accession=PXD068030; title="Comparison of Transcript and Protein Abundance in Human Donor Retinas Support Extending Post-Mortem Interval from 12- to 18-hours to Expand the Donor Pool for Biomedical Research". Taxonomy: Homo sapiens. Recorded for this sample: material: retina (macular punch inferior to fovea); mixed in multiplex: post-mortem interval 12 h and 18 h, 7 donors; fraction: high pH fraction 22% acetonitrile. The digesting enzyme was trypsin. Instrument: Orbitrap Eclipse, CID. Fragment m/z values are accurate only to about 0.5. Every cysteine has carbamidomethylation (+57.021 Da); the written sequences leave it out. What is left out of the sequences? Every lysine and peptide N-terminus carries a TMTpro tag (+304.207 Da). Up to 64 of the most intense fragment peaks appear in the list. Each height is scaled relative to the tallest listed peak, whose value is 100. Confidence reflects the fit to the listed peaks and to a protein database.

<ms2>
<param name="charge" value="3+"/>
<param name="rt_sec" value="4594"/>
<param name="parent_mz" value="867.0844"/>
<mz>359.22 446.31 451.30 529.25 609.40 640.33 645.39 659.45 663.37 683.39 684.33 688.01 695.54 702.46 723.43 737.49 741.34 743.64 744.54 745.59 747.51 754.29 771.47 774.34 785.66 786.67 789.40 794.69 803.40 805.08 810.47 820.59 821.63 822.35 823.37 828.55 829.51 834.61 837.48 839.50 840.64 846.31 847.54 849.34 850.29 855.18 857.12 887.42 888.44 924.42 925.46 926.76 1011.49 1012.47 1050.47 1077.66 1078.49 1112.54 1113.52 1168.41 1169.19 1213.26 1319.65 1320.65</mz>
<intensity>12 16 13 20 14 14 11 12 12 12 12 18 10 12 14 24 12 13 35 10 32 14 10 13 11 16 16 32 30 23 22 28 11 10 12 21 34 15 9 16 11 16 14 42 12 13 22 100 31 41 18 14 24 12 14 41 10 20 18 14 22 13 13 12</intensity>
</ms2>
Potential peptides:
  SS[+79.9663]SQIPEGFGLTSGGSNYSLAR (confidence 40%)
  SSS[+79.9663]QIPEGFGLTSGGSNYSLAR (confidence 35%)
  S[+79.9663]SSQIPEGFGLTSGGSNYSLAR (confidence 25%)
The doubt is over which residue is modified.
Protein: WD repeat-containing protein 7 (WDR7, Q9Y4E6) | Location: 1152-1173 | Taxon: Homo sapiens
Peak labels, assuming the first: 359.22 = y3; 446.31 = y4; 609.40 = y5; 695.54 = b11-98^2+; 723.43 = y6; 744.54 = b11^2+; 774.34 = b4; 789.40 = b5-98 or b13-98^2+; 794.69 = b12^2+; 810.47 = y7; 829.51 = b13-18^2+; 834.61 = prec-98^3+; 857.12 = y17^2+; 887.42 = b5; 888.44 = b5 isotope; 924.42 = y9; 925.46 = y9 isotope; 1011.49 = y10; 1012.47 = y10 isotope; 1077.66 = b18^2+; 1112.54 = y11; 1213.26 = b21^2+